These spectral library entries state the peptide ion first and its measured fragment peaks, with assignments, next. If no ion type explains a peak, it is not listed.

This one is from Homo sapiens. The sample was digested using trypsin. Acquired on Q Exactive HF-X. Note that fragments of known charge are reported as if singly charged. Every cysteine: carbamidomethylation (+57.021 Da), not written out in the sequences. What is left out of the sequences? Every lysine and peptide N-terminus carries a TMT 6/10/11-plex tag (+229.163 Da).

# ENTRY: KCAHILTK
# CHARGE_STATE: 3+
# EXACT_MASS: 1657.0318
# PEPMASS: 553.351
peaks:
110.071,57 "Imm-H"
230.170,62 "intact tag"
376.276,32 "y1"
477.323,30 "y2"
587.427,3 "b1"
590.408,46 "y3"
633.379,3 "b7-17^2"
703.492,25 "y4"
719.463,13 "a2"
747.457,10 "b2"
790.500,31 "a3"
818.494,34 "b3"
840.549,2 "y5"
927.560,83 "a4"
955.554,100 "b4"
1040.644,16 "a5"
1068.638,29 "b5"
1181.724,10 "b6"
Probability: 99%

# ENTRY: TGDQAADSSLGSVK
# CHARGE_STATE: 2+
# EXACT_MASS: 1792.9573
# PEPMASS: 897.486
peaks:
230.170,80 "intact tag"
331.217,18 "b1"
376.276,67 "y1"
475.344,19 "y2"
503.266,100 "b3"
562.377,14 "y3"
619.397,33 "y4"
631.324,25 "b4"
702.362,18 "b5"
732.481,5 "y5"
773.401,14 "b6"
819.514,7 "y6"
888.426,57 "b7"
906.547,58 "y7"
1021.573,13 "y8"
1062.488,12 "b9"
1092.608,17 "y9"
1175.572,12 "b10"
1319.625,9 "b12"
Probability: 99%

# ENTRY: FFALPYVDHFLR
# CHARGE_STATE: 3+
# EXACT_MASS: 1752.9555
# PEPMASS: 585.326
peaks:
110.071,13 "Imm-H"
120.081,8 "Imm-F"
136.076,4 "Imm-Y"
158.093,2 "y1-17"
175.119,16 "y1"
225.098,2 "internal-DH-28"
230.170,12 "intact tag"
233.129,23 "internal-PY-28"
233.165,2 "internal-FL-28"
253.093,9 "internal-DH"
257.140,4 "internal-HF-28"
261.124,13 "internal-PY"
261.160,2 "internal-FL"
285.135,7 "internal-HF"
288.203,6 "y2"
349.244,6 "a1"
352.162,5 "internal-VDH"
360.192,2 "internal-PYV"
377.239,23 "b1"
398.219,1 "internal-HFL"
400.162,8 "internal-DHF"
418.245,2 "y3-17"
435.272,11 "y3"
475.219,3 "internal-PYVD"
496.313,9 "a2"
499.230,2 "internal-VDHF"
513.246,2 "internal-DHFL"
515.225,1 "internal-YVDH"
523.775,3 "y8^2"
524.308,58 "b2"
555.304,5 "y4-17"
567.350,17 "a3"
572.331,65 "y4"
595.345,100 "b3"
612.278,2 "internal-PYVDH"
669.347,2 "y5-18"
670.330,3 "y5-17"
680.434,9 "a4"
687.357,25 "y5"
708.429,54 "b4"
759.346,2 "internal-PYVDHF"
769.401,1 "y6-17"
786.426,24 "y6"
805.481,1 "b5"
932.468,1 "y7-17"
940.551,2 "a6"
949.489,22 "y7"
968.547,3 "b6"
1028.532,1 "y8-18"
1029.516,2 "y8-17"
1046.542,23 "y8"
Probability: 99%